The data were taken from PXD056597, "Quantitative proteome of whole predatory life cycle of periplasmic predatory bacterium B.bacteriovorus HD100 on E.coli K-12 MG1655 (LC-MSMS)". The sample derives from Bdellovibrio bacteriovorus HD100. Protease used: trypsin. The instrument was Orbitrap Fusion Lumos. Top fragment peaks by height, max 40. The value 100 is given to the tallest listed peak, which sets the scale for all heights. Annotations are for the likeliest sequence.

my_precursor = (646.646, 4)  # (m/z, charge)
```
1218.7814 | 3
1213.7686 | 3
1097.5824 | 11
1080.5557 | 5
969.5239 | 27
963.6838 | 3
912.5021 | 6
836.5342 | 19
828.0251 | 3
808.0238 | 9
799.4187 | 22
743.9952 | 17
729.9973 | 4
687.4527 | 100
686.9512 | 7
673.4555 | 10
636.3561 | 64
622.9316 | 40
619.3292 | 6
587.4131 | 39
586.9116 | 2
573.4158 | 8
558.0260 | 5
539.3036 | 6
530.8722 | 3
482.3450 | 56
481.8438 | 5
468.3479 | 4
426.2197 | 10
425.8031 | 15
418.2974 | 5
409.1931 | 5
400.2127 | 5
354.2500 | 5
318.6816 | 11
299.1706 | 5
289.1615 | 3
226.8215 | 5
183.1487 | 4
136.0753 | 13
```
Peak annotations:
* 687.4527 = b7++
* 636.3561 = y5
* 482.3450 = b3++
* 622.9316 = b6++
* 587.4131 = b5++
* 969.5239 = y8
* 799.4187 = y6
* 836.5342 = b10++
* 743.9952 = b8++
* 425.8031 = b2++
* 136.0753 = imm Y
* 1097.5824 = y9
* 318.6816 = y5++
* 426.2197 = y3
* 808.0238 = b9++
* 539.3036 = y4
* 912.5021 = y7
* 619.3292 = y5-NH3
* 1080.5557 = y9-NH3
* 409.1931 = y3-NH3
* 418.2974 = b1
* 299.1706 = int IQG
* 400.2127 = y6++
* 828.0251 = b10-NH3++
* 963.6838 = b3
* 289.1615 = y2
* 530.8722 = b4++
ID: (+304.21)-IK(+304.21)LPLAEIQGLYPIHNR
Est. probability: 99%
PTMs: a TMTpro tag on the N-terminus and a TMTpro tag on K2
Elemental formula: C108[13C]14H201N27[15N]4O29
Protein: Lipoprotein (Bd3129, Q6MIM5)
Precursor neutral mass: 2582.555 Da